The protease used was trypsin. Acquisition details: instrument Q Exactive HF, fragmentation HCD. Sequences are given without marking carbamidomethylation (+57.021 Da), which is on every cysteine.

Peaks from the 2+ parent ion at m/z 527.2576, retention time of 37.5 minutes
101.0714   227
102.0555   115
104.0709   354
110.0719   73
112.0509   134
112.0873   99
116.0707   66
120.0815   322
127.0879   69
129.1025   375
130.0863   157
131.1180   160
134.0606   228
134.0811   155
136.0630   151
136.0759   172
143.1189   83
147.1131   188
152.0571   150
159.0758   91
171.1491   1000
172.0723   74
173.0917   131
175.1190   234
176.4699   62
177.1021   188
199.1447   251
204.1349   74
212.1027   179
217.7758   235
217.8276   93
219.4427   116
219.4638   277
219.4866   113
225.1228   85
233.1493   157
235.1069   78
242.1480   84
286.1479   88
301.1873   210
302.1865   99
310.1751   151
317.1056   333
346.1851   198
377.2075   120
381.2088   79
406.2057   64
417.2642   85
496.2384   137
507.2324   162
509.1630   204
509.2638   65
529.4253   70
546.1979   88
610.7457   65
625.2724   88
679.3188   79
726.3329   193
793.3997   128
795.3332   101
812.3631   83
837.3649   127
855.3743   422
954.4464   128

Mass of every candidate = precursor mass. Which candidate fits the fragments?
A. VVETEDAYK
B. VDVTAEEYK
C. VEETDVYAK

A, peptide VVETEDAYK. Per candidate, the matched b and y ions number 9 for A, 3 for B and 3 for C.

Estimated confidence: high
Fragment ions: 147.1131: y1 +K, 310.1751: y2 +Y, 381.2088: y3 +A, 496.2384: y4 +D, 625.2724: y5 +E, 726.3329: y6 +T, 855.3743: y7 +E, 954.4464: y8 +V, 199.1447: b2 +VV, 129.1025: y1-18, 130.0863: y1-17, 837.3649: y7-18, 171.1491: a2, 102.0555: Imm-E, 136.0759: Imm-Y